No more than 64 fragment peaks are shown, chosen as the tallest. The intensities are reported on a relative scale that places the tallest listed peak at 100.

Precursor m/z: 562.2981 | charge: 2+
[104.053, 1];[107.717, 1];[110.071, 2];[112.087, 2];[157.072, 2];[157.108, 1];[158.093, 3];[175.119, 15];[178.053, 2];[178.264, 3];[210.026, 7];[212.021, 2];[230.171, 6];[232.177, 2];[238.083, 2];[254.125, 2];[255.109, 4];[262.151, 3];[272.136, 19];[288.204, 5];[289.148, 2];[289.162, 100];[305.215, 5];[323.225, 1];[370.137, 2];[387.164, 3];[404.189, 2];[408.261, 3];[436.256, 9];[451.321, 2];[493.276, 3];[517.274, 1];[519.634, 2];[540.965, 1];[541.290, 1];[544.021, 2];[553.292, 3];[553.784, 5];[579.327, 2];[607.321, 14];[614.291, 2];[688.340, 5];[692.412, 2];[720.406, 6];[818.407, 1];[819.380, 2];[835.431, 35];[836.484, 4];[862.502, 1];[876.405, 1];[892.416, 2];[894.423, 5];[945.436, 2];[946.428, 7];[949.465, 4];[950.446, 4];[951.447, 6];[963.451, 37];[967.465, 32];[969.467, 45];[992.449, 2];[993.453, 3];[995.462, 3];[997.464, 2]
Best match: (+304.21)-MGNLDNR, near certain, 99%
Modified residues: a TMTpro tag on the N-terminus
Formula: C39[13C]7H79N13[15N]2O15S
Calculated mass: 1122.5776 Da
Precursor error: +3.6 ppm
Species: Mus musculus
Measured neutral mass: 1122.582 Da
Residues the ladder does not order: none
Annotation:
m/z 104.053: imm M
m/z 112.087: imm R-17
m/z 157.108: y1-18
m/z 158.093: y1-17
m/z 175.119: y1
m/z 272.136: y2-17
m/z 289.162: y2
m/z 305.215: intact tag
m/z 387.164: y3-17
m/z 404.189: y3
m/z 408.261: a1
m/z 436.256: b1
m/z 493.276: b2
m/z 517.274: y4
m/z 553.292: parent-18(2+)
m/z 553.784: parent-17(2+)
m/z 579.327: a3
m/z 607.321: b3
m/z 614.291: y5-17
m/z 688.340: y6
m/z 692.412: a4
m/z 720.406: b4
m/z 818.407: b5-17
m/z 835.431: b5

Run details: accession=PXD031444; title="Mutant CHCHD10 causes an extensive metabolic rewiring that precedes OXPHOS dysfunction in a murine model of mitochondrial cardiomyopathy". The sample comes from Mus musculus. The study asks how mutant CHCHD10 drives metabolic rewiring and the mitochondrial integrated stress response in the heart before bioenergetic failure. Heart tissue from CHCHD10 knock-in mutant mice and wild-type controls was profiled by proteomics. Protease for the digest: trypsin. Which instrument and fragmentation? Orbitrap Fusion Lumos and HCD.